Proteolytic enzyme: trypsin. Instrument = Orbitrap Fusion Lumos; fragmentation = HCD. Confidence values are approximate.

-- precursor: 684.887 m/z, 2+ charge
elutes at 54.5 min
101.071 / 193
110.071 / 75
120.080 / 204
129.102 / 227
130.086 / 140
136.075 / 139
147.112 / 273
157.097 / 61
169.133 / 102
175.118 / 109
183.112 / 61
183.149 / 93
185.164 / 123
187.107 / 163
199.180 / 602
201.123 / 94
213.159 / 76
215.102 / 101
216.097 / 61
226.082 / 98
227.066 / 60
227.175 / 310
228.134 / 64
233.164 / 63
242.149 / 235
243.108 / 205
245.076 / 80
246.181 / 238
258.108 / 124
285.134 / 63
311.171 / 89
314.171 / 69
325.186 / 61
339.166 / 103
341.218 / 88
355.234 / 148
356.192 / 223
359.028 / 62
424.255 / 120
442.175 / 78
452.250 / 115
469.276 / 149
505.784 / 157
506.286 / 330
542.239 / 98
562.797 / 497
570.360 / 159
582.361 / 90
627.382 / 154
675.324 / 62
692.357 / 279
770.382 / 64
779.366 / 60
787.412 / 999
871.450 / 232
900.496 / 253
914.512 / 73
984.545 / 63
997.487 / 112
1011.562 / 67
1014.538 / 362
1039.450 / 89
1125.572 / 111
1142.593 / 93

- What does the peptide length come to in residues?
  A total of 13 residues.

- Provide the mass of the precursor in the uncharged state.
  The expression (m/z − 1.00728) × 2 evaluates to 1367.759 Da.

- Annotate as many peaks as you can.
  y1 at 147.112, y2 at 246.181, y5 at 570.360, y6 at 627.382, y8 at 787.412, y9 at 900.496, y10 at 1014.538, y11 at 1142.593, b2 at 227.175, b3 at 355.234, b4 at 469.276, b5 at 582.361, y1-H2O at 129.102, y1-NH3 at 130.086, y8-NH3 at 770.382, y11-NH3 at 1125.572, b4-NH3 at 452.250, a2 at 199.180, int IV-CO at 185.164, int IV at 213.159, int NL at 228.134, int LQ at 242.149, int QN at 243.108, int PNI at 325.186, int LQN at 356.192, int PNIV at 424.255, imm Q at 101.071

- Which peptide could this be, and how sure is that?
  #1 ILQNLCGGPNIVK - 99%

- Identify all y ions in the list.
  y1, y2, y5, y6, y8, y9, y10 and y11.